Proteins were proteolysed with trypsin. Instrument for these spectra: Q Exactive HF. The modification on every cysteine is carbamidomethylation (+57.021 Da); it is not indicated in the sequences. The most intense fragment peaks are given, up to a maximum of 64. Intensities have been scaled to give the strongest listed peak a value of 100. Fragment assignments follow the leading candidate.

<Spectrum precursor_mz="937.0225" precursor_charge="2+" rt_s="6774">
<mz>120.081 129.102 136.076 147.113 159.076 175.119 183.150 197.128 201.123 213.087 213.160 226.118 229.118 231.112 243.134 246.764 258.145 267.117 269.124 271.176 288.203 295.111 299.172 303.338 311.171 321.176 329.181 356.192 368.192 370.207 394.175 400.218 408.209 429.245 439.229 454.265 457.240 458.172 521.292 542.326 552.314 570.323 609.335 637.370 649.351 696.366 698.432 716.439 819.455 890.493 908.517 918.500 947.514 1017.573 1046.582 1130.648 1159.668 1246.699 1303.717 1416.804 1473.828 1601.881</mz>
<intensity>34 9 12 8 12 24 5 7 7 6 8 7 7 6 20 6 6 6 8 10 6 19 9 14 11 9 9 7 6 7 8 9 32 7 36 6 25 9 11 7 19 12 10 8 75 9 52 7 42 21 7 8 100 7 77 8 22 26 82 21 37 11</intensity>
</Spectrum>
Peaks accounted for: 147.113 -> y(1) +K, 321.176 -> y(3) +SS, 408.209 -> y(4) +S, 521.292 -> y(5) +L, 649.351 -> y(7) +GA, 819.455 -> y(9) +GI, 890.493 -> y(10) +A, 947.514 -> y(11) +G, 1046.582 -> y(12) +V, 1159.668 -> y(13) +L, 1246.699 -> y(14) +S, 1303.717 -> y(15) +G, 1416.804 -> y(16) +L, 1473.828 -> y(17) +G, 1601.881 -> y(19) +GA, 159.076 -> b(2) +SA, 329.181 -> b(4) +IG, 400.218 -> b(5) +A, 457.240 -> b(6) +G, 570.323 -> b(7) +L, 129.102 -> y(1)-H2O, 311.171 -> b(4)-H2O, 439.229 -> b(6)-H2O, 552.314 -> b(7)-H2O, 609.335 -> b(8)-H2O, 696.366 -> b(9)-H2O, 908.517 -> b(11)-H2O, 429.245 -> a(6), 542.326 -> a(7), 201.123 -> internal-SL, 213.160 -> internal-LV, 258.145 -> internal-LGS, 299.172 -> internal-IGAG
Proposed sequence: SAIGAGLGSLVGAGIGALSSSK (prob. 99%)
Modified residues: none
Chemical formula: C80H141N23O28
Monoisotopic mass: 1872.0316 Da
Bonds covered: 17 of 21